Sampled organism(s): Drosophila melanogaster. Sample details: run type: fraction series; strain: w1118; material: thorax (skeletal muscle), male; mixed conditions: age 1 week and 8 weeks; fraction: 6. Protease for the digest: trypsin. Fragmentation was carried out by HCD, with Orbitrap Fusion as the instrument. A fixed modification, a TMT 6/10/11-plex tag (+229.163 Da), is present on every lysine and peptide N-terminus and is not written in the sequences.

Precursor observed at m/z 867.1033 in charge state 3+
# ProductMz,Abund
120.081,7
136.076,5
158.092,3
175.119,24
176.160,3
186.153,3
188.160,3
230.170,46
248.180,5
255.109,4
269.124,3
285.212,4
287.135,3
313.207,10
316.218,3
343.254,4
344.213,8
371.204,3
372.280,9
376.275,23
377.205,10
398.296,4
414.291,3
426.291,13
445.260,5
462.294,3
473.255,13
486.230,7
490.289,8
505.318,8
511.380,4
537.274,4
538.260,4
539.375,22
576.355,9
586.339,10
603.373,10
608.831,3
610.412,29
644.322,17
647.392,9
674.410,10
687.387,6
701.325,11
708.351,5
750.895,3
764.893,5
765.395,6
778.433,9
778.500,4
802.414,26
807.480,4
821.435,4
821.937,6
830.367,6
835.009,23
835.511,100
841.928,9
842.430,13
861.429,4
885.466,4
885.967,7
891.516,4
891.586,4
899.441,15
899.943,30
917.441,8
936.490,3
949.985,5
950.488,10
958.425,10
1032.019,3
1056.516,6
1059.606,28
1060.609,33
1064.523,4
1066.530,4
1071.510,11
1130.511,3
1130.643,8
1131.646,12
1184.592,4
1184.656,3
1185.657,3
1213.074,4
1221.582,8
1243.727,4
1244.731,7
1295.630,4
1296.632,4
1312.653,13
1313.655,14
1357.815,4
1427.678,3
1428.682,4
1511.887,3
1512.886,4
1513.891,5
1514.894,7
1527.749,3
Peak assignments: 175.119 is y1 +R; 538.260 is y4 +SFE; 701.325 is y5 +Y; 830.367 is y6 +E; 958.425 is y7 +Q; 1071.510 is y8 +L; 1184.592 is y9 +L; 1312.653 is y10 +Q; 1427.678 is y11 +D; 841.928 is y13^2+ +RV; 899.441 is y14^2+ +D; 344.213 is b1 +N; 473.255 is b2 +E; 586.339 is b3 +L; 687.387 is b4 +T; 802.414 is b5 +D; 917.441 is b6 +D; 537.274 is b7^2+ +R; 644.322 is b9^2+ +VD; 708.351 is b10^2+ +Q; 764.893 is b11^2+ +L; 821.435 is b12^2+ +L; 885.466 is b13^2+ +Q; 949.985 is b14^2+ +E; 158.092 is y1-NH3; 287.135 is y2-NH3; 1295.630 is y10-NH3; 1056.516 is b7-NH3; 316.218 is a1; 445.260 is a2; 861.429 is p-NH3^3+; 371.204 is internal DRV; 486.230 is internal DDRV; 120.081 is imm F; 136.076 is imm Y; 230.170 is cleaved tag; 765.395 is b11^2+ M+1; 821.937 is b12^2+ M+1; 842.430 is y13^2+ M+1; 885.967 is b13^2+ M+1; 899.943 is y14^2+ M+1; 950.488 is b14^2+ M+1; 1296.632 is y10-NH3 M+1; 1313.655 is y10 M+1; 1428.682 is y11 M+1
Peptide: NELTDDRVDQLLQEYSFER
Conf.: 99%
Monoisotopic mass: 2598.2765 Da | Matched intensity: 44% | Bonds covered: 16 of 18 | From protein: LD42035p (Dmel\CG5126, Q9VPY7) | Precursor neutral mass: 2598.288 Da | Residues the ladder does not order: S16-E18